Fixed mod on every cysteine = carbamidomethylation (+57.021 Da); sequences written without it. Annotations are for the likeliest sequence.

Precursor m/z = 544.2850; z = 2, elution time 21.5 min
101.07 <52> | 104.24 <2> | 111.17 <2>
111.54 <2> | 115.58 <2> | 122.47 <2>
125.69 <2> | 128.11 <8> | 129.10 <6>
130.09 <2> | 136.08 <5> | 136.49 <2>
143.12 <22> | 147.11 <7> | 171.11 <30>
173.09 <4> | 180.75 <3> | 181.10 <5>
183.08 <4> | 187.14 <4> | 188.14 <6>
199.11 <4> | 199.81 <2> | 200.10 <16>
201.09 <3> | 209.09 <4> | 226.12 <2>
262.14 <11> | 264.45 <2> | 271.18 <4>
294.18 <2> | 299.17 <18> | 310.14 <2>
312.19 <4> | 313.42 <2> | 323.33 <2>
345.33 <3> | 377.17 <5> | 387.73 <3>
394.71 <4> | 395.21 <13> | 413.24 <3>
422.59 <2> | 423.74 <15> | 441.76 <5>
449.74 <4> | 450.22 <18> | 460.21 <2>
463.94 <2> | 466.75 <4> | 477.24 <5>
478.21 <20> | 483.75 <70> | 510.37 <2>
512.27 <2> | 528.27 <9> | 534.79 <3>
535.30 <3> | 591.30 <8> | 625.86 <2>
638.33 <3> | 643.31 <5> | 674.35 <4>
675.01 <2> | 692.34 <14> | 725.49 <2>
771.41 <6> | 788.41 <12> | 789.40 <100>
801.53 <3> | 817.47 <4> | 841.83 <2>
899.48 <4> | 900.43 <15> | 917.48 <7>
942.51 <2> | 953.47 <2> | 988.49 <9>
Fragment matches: y7 (789.40); immonium Q (101.07); b2 (171.11); a2 (143.12); y4 (478.21); b3 (299.17); y8-H2O(2+) (450.22); internal-AQ (200.10); y8-NH3 (900.43); y6 (692.34); y7(2+) (395.21); y2 (262.14); y9 (988.49); internal-PTITD (528.27); y5 (591.30); y1 (147.11); y1-H2O (129.10); internal-PT-H2O (181.10); internal-PTI (312.19); internal-PT (199.11); a3 (271.18); y4-H2O (460.21); internal-QP (226.12); y1-NH3 (130.09)
Likeliest peptide: VAQPTITDN[+0.9840]K
Match confidence: 99%
Competing matches: none in contention
Mods: deamidation on N9 | Matched intensity: 60% | Cleavages seen: 8 of 9 | From protein: Filamin-A (FLNA, P21333) | Residues: 1815-1824 | Organism: Homo sapiens | Order taken from the database: T7-D8

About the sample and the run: Sample origin: Homo sapiens. Protease for the digest: trypsin. Fragmentation technique: HCD.